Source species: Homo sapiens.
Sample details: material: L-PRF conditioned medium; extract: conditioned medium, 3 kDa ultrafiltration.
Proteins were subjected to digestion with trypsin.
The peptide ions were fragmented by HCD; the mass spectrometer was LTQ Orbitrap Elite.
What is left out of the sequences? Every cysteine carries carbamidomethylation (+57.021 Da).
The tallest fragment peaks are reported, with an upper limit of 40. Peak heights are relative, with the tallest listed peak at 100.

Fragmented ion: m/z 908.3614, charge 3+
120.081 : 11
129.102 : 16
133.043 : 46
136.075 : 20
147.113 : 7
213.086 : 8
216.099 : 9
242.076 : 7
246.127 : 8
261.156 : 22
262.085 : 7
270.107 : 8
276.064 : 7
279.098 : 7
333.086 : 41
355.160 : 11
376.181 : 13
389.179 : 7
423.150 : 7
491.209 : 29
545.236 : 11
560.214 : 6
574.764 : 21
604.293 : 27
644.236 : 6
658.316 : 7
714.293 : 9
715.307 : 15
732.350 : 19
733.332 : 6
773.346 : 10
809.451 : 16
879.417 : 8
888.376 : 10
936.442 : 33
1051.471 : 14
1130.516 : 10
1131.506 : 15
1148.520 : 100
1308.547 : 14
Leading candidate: GDCINTAGSYDCTCPDGFQLDDNK (high, 99%)
Elemental formula: C109H163N31O45S3
Intensity explained: 84%
Bonds covered: 13 of 23
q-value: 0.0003
Protein: Latent-transforming growth factor beta-binding protein 1 (LTBP1, Q14766)
Species: Homo sapiens
Residues whose order the peaks leave open: G1-C3, I4-N5, T6-T13
Labelled peaks:
147.11: y1
261.16: y2
376.18: y3
491.21: y4
604.29: y5
732.35: y6
879.42: y7
936.44: y8
1051.47: y9
1148.52: y10
574.76: y10²⁺
1308.55: y11
333.09: b3
560.21: b5
129.10: y1-H2O
1130.52: y10-H2O
644.24: b6-NH3
714.29: b7-H2O
213.09: internal-PD
216.10: internal-NT
262.09: internal-CT
270.11: internal-PDG
276.06: internal-DC
279.10: internal-YD
423.15: internal-GSYD
545.24: internal-PDGFQ
658.32: internal-PDGFQL
120.08: immonium F
133.04: immonium C(cam)
136.08: immonium Y